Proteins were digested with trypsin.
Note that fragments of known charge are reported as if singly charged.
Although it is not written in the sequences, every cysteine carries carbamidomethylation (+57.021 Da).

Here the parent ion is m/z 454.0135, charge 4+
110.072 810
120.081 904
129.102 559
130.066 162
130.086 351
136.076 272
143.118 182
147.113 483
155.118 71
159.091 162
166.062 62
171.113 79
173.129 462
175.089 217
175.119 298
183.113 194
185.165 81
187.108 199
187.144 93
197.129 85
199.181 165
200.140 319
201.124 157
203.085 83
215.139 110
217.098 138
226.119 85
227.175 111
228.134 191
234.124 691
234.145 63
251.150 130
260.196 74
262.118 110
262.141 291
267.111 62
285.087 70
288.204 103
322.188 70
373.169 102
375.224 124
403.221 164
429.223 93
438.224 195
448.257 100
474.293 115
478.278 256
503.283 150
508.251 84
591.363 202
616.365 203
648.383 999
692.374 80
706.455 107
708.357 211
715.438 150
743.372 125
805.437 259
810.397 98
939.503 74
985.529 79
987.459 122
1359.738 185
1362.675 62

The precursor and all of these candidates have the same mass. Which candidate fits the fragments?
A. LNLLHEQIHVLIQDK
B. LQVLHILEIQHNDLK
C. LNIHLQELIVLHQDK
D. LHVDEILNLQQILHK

Answer: A
Counting the matched b and y ions gives 8 for A, 5 for B, 5 for C and 2 for D.

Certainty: firm
Assignments: 110.072 imm H | 129.102 y_1-H2O | 147.113 y_1 | 130.086 y_1-NH3 | 200.140 a_2 | 262.141 y_2 | 478.278 int. NLLH | 616.365 y_5 | 591.363 b_5 | 228.134 b_2 | 1359.738 y_11 | 503.283 y_4 | 715.438 y_6 | 373.169 y_3-NH3 | 508.251 int. LHEQ